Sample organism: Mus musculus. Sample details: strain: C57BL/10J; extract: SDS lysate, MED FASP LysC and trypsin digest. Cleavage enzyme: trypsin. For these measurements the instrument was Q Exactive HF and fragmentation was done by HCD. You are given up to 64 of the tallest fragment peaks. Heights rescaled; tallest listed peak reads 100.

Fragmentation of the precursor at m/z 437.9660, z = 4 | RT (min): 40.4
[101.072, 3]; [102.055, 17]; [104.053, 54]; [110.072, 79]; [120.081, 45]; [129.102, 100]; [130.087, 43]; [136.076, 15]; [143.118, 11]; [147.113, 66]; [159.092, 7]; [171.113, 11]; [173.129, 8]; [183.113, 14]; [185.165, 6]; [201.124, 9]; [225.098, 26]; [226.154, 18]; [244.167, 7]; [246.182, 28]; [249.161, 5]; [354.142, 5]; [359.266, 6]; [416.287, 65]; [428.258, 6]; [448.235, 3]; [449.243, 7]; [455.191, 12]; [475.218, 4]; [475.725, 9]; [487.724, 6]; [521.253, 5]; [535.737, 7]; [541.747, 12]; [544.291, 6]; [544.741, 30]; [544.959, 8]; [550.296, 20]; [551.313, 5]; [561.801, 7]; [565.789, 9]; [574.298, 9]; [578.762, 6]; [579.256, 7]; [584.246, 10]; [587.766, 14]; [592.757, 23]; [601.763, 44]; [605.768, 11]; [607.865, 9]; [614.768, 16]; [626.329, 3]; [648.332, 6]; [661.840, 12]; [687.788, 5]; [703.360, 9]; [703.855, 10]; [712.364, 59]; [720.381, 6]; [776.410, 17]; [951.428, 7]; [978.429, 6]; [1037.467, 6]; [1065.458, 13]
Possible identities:
1. HSETFTRDNNMGLVK: 0.99
Modifications: none
Formula: C73H117N23O25S
Monoisotopic mass: 1747.8312 Da
Mass error: +2.1 ppm
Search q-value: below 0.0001
Neutral mass: 1747.835 Da
Residues whose order the peaks leave open: H1-S2, T6-D8
Ions assigned: 147.113 y1 +K | 246.182 y2 +V | 359.266 y3 +L | 416.287 y4 +G | 574.298 y10++ | 225.098 b2 +HS | 354.142 b3 +E | 455.191 b4 +T | 487.724 b8++ | 544.741 b9++ +N | 601.763 b10++ +N | 129.102 y1-H2O | 130.087 y1-NH3 | 565.789 y10-NH3++ | 584.246 b5-H2O | 535.737 b9-H2O++ | 592.757 b10-H2O++ | 143.118 int GL-CO | 171.113 int GL | 102.055 immonium E | 104.053 immonium M | 110.072 immonium H | 120.081 immonium F